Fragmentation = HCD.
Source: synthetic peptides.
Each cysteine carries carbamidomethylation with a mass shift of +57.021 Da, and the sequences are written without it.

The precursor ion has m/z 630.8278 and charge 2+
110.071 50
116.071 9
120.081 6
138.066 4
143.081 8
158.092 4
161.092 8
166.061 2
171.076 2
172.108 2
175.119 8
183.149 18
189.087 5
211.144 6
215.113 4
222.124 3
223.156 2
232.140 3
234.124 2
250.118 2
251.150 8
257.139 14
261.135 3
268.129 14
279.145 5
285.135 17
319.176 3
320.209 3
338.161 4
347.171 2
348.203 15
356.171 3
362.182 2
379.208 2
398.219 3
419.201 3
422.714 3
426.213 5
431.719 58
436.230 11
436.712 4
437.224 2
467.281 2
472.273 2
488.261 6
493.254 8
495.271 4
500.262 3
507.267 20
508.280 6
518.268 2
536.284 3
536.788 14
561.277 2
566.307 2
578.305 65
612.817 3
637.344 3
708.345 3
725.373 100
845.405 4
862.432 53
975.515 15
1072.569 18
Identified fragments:
175.119 y1+ +R
232.140 y2+ +G
379.208 y3+ +F
436.230 y4+ +G
507.267 y5+ +A
578.305 y6+ +A
725.373 y7+ +F
862.432 y8+ +H
431.719 y8++
975.515 y9+ +L
488.261 y9++
1072.569 y10+ +P
536.788 y10++
189.087 b2+ +ST
536.284 b5+ +PLH
158.092 y1-NH3+
215.113 y2-NH3+
362.182 y3-NH3+
419.201 y4-NH3+
561.277 y6-NH3+
708.345 y7-NH3+
845.405 y8-NH3+
171.076 b2-H2O+
268.129 b3-H2O+
518.268 b5-H2O+
161.092 a2+
143.081 AA internal
183.149 PL-CO internal
211.144 PL internal
223.156 LH-CO internal
251.150 LH internal
257.139 HF-CO internal
285.135 HF internal
347.171 FAAG internal
348.203 PLH internal
356.171 HFA internal
398.219 LHF internal
495.271 PLHF internal
566.307 PLHFA internal
637.344 PLHFAA internal
110.071 immonium H
120.081 immonium F
Candidates:
#1 STPLHFAAGFGR, probability 0.99
PTMs: none | Chemical formula: C58H85N17O15 | Calculated mass: 1259.6411 Da | Precursor mass error: -0.0 ppm | Backbone bonds with an ion: 10 of 11 | Residues the ladder does not order: S1-T2